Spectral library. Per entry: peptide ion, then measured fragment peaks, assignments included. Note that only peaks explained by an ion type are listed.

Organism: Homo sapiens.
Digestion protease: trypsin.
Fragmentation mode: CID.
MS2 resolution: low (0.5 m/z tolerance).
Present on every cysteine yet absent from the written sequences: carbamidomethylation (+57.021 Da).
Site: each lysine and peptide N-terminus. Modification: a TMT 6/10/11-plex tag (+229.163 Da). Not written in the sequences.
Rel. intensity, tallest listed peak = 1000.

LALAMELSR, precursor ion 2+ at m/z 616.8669
(315.29, 156) "a(1)"
(343.32, 300) "b(1)"
(375.23, 378) "y(3)"
(414.30, 281) "b(2)"
(415.41, 78) "b(2) iso1"
(504.39, 77) "y(4)"
(527.34, 289) "b(3)"
(598.49, 531) "b(4)"
(608.05, 754) "precursor-18^2"
(706.29, 260) "y(6)"
(707.31, 123) "y(6) iso1"
(729.42, 258) "b(5)"
(730.53, 133) "b(5) iso1"
(819.42, 374) "y(7)"
(820.51, 119) "y(7) iso1"
(830.47, 79) "a(6)"
(858.49, 1000) "b(6)"
(859.48, 299) "b(6) iso1"
(890.42, 758) "y(8)"
(891.41, 308) "y(8) iso1"
(971.58, 296) "b(7)"
(972.58, 138) "b(7) iso1"
(1058.61, 180) "b(8)"
Chance of being right: 99%

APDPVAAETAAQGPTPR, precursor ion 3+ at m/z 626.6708
(272.22, 123) "y(2)"
(470.29, 335) "y(4)"
(471.31, 99) "y(4) iso1"
(490.68, 129) "b(8)^2"
(513.36, 35) "b(3)"
(527.29, 871) "y(5)"
(528.29, 215) "y(5) iso1"
(532.43, 240) "b(9)-18^2"
(541.35, 355) "b(9)^2"
(567.71, 959) "b(10)-18^2"
(576.91, 503) "b(10)^2"
(603.51, 96) "b(11)-18^2"
(612.49, 963) "b(11)^2"
(620.73, 301) "precursor-18^3"
(655.33, 250) "y(6)"
(656.36, 55) "y(6) iso1"
(676.52, 138) "b(12)^2"
(705.04, 1000) "b(13)^2"
(709.42, 134) "b(5)"
(710.45, 52) "b(5) iso1"
(726.38, 315) "y(7)"
(727.32, 118) "y(7) iso1"
(780.42, 133) "b(6)"
(797.39, 113) "y(8)"
(798.42, 56) "y(8) iso1"
(804.05, 149) "b(15)^2"
(851.54, 81) "b(7)"
(898.48, 67) "y(9)"
(899.49, 41) "y(9) iso1"
(980.54, 52) "b(8)"
Chance of being right: 99%

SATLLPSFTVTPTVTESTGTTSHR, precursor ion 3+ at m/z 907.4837
(602.33, 171) "b(4)"
(603.42, 58) "b(4) iso1"
(658.40, 133) "y(6)"
(674.61, 381) "b(11)^2"
(687.51, 512) "y(13)^2"
(715.46, 1000) "b(5)"
(716.43, 487) "b(5) iso1"
(738.01, 345) "y(14)^2"
(759.44, 81) "y(7)"
(846.39, 268) "y(8)"
(847.53, 103) "y(8) iso1"
(975.33, 131) "y(9)"
(976.45, 77) "y(9) iso1"
(1003.61, 129) "y(19)^2"
(1046.54, 97) "b(8)"
(1047.50, 77) "b(8) iso1"
(1076.41, 329) "y(10)"
(1077.41, 233) "y(10) iso1"
(1129.64, 126) "b(9)-18"
(1130.67, 100) "b(9)-18 iso1"
(1147.63, 131) "b(9)"
(1148.61, 71) "b(9) iso1"
(1175.58, 75) "y(11)"
(1228.68, 82) "b(10)-18"
(1246.66, 197) "b(10)"
(1247.65, 188) "b(10) iso1"
(1347.69, 314) "b(11)"
(1373.58, 657) "y(13)"
(1374.57, 594) "y(13) iso1"
(1474.60, 191) "y(14)"
Chance of being right: 99%

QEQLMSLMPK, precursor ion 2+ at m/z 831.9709
(358.21, 103) "b(1)"
(376.31, 286) "y(1)"
(473.36, 1000) "y(2)"
(474.38, 146) "y(2) iso1"
(487.32, 152) "b(2)"
(604.39, 226) "y(3)"
(615.32, 204) "b(3)"
(700.39, 98) "a(4) or y(4)-17"
(728.44, 296) "b(4)"
(729.60, 112) "b(4) iso1"
(804.50, 517) "y(5)"
(822.79, 374) "precursor-18^2"
(859.46, 323) "b(5)"
(946.42, 329) "b(6)"
(947.33, 93) "b(6) iso1"
(1048.57, 164) "y(7)"
(1049.55, 125) "y(7) iso1"
(1059.55, 466) "b(7)"
(1060.48, 201) "b(7) iso1"
(1176.58, 125) "y(8)"
(1190.58, 749) "b(8)"
(1191.58, 183) "b(8) iso1"
Chance of being right: 99%

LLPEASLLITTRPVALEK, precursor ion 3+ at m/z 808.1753
(315.29, 37) "a(1)"
(343.27, 133) "b(1)"
(376.22, 60) "y(1)"
(456.33, 158) "b(2)"
(457.33, 37) "b(2) iso1"
(769.71, 108) "b(12)^2"
(840.58, 37) "b(6)"
(871.20, 175) "y(14)^2"
(885.54, 220) "y(6)"
(886.45, 57) "y(6) iso1"
(984.29, 1000) "y(16)^2"
(1040.88, 288) "y(17)^2"
(1041.61, 70) "y(7)"
(1066.59, 54) "b(8)"
Chance of being right: 99%